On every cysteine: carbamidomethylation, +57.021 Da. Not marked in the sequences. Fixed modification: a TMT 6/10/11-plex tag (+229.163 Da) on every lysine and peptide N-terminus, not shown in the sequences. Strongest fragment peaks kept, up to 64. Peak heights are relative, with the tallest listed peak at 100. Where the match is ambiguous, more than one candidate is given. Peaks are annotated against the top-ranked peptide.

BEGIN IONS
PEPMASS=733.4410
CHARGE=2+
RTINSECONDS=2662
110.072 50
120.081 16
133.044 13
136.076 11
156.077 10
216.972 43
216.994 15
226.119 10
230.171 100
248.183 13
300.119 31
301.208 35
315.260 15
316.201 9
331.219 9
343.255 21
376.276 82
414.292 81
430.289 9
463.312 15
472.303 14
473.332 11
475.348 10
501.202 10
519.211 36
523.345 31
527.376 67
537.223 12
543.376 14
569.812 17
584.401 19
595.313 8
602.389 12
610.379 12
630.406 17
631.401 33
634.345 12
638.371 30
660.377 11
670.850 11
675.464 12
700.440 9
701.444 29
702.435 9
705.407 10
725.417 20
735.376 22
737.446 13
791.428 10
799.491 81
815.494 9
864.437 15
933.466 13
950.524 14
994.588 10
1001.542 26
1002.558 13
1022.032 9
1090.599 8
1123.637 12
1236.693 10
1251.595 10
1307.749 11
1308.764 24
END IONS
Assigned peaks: 230.171: intact tag; 315.260: a1; 343.255: b1; 376.276: y1; 472.303: b2; 475.348: y2; 660.377: b4; 675.464: y4; 791.428: b5; 994.588: y7; 1090.599: b8; 1123.637: y8
Peptide candidates:
1. LESTMSLVK, fairly high, 90%
Mods: only the fixed ones; Formula: C59[13C]8H118N12[15N]2O19S; Monoisotopic mass: 1464.8627 Da; Error: +3.2 ppm; Matched intensity: 22%; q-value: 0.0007; Measured neutral mass: 1464.867 Da; Residues whose order the peaks leave open: S3-T4, S6-L7
Another precursor seems to contribute: EFGATECINPQDFSK, 3+, precursor 734.37. Ions: 463.312: y2; 610.379: y3; 634.345: b4; 864.437: b6; 950.524: y6; 1251.595: b9

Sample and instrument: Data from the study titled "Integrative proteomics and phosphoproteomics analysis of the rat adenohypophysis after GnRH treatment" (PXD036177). The sample derives from Rattus norvegicus. The sample: material: adenohypophysis; multiplexed conditions: negative control and GnRH (gonadorelin) treated. enzyme=trypsin. Run on Q Exactive HF, fragmented with HCD.